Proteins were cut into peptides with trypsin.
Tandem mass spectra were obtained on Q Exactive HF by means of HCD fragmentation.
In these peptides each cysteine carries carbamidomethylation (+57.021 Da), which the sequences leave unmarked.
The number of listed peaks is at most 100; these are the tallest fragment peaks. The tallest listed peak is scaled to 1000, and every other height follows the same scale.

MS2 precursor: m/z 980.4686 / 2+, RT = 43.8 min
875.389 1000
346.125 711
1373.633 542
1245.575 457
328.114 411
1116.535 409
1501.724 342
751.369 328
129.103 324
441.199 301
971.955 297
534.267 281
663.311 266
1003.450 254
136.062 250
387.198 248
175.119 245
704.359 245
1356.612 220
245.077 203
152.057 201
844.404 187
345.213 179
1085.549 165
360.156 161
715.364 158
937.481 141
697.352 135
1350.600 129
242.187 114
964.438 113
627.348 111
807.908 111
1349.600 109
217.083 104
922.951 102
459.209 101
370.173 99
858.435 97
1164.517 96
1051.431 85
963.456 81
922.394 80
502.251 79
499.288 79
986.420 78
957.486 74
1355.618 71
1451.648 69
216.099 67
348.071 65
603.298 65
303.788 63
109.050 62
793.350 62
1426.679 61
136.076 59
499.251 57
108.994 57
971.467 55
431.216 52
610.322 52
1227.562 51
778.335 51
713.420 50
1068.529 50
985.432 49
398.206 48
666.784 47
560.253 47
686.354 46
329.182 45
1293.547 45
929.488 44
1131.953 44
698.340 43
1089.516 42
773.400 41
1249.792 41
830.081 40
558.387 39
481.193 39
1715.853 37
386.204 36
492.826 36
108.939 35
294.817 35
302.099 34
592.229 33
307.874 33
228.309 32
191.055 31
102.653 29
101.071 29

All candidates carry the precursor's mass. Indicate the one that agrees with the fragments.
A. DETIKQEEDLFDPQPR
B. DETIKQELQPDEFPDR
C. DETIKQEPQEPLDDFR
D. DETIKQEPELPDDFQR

B: DETIKQELQPDEFPDR. Matched b and y ions per candidate: 15 for A, 24 for B, 15 for C and 16 for D.

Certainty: secure, 99%
Fragment ions: {"imm. Q": 101.071, "y1": 175.119, "a2": 217.083, "internal IK": 242.187, "b2": 245.077, "b3-H2O": 328.114, "b3": 346.125, "internal FPD": 360.156, "y3-NH3": 370.173, "internal KQE": 386.204, "y3": 387.198, "a4": 431.216, "b4-H2O": 441.199, "b4": 459.209, "internal QELQ": 499.251, "internal IKQE": 499.288, "y4": 534.267, "y5": 663.311, "b6-H2O": 697.352, "b6-NH3": 698.340, "b6": 715.364, "y12²⁺": 751.369, "y6": 778.335, "y13²⁺": 807.908, "b7": 844.404, "y14²⁺": 858.435, "y7": 875.389, "y15²⁺": 922.951, "a8": 929.488, "b8": 957.486, "prec-H2O²⁺": 971.467, "prec-NH3²⁺": 971.955, "y8-H2O": 985.432, "y8-NH3": 986.420, "y8": 1003.450, "b9-NH3": 1068.529, "b9": 1085.549, "y9": 1116.535, "y10-H2O": 1227.562, "y10": 1245.575, "y11-H2O": 1355.618, "y11-NH3": 1356.612, "y11": 1373.633, "b12": 1426.679, "y12": 1501.724, "y14": 1715.853}